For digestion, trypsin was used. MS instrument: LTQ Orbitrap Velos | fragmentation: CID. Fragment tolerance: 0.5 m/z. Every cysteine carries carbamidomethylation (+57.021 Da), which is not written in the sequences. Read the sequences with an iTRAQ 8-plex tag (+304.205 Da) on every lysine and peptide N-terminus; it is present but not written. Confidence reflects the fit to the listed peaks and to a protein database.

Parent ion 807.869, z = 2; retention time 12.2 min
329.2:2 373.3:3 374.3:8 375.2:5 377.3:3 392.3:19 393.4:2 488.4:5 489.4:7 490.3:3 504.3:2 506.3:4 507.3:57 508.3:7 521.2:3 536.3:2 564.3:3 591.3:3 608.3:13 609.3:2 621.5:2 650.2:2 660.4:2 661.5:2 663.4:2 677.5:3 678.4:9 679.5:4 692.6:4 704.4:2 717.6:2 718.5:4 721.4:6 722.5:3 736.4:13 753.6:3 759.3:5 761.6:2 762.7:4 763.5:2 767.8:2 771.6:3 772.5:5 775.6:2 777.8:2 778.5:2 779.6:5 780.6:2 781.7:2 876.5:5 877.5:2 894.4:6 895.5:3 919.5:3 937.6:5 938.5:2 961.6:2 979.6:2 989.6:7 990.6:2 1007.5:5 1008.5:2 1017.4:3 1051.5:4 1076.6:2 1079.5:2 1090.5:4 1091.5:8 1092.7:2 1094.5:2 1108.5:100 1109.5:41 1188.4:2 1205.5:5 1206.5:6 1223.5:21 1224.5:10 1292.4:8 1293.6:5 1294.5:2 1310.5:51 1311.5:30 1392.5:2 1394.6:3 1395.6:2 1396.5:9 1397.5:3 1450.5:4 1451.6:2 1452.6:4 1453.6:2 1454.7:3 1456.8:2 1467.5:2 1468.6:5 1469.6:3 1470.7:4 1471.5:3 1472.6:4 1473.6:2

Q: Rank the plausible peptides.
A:
1) SDGNESLSECGR: 99%

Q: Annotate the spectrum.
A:
b1 or y3 392.3
b2-H2O 489.4
b2 507.3
b2 M+1 508.3
y4 521.2
b3 564.3
y5-NH3 591.3
y5 608.3
y5 M+1 609.3
b4 678.4
b4 M+1 679.5
y6 721.4
y6 M+1 722.5
b6-H2O 876.5
b6 894.4
b6 M+1 895.5
y8-H2O 919.5
y8 937.6
y8 M+1 938.5
b7 1007.5
b7 M+1 1008.5
y9 1051.5
b8-H2O 1076.6
y10-H2O 1090.5
y10-NH3 1091.5
y10-NH3 M+1 1092.7
b8 1094.5
y10 1108.5
y10 M+1 1109.5
y11 1223.5
y11 M+1 1224.5

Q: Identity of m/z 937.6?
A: The signal at m/z 937.6 is annotated y8: the last 8 residues (ESLSECGR), charge 1+.